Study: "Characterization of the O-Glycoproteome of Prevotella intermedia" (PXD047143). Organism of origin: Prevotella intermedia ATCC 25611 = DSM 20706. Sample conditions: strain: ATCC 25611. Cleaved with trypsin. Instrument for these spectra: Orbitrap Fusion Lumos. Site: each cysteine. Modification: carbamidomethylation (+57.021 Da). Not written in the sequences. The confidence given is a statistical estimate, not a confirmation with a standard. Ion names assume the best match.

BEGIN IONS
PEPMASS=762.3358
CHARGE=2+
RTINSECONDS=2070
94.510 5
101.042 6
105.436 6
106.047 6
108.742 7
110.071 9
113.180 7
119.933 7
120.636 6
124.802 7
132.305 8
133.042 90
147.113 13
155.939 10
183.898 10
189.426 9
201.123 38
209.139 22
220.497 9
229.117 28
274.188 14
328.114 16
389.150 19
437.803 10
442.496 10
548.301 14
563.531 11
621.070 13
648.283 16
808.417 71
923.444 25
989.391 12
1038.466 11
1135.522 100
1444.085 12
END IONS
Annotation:
147.113 y1 +K
548.301 y5
808.417 y7 +PY
923.444 y8 +D
1038.466 y9 +D
1135.522 y10 +P
648.283 y11^2+ +C
229.117 b2 +DL
389.150 b3 +C
201.123 a2
328.114 int PDD
133.042 imm C(cam)
Interpretation: DLCPDDPYNTSVK
Match probability: 99%
Modifications: only the fixed ones
Chemical formula: C64H98N16O25S
Theoretical neutral mass: 1522.6610 Da
Share of listed intensity explained: 67%
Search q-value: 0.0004
Precursor neutral mass: 1522.657 Da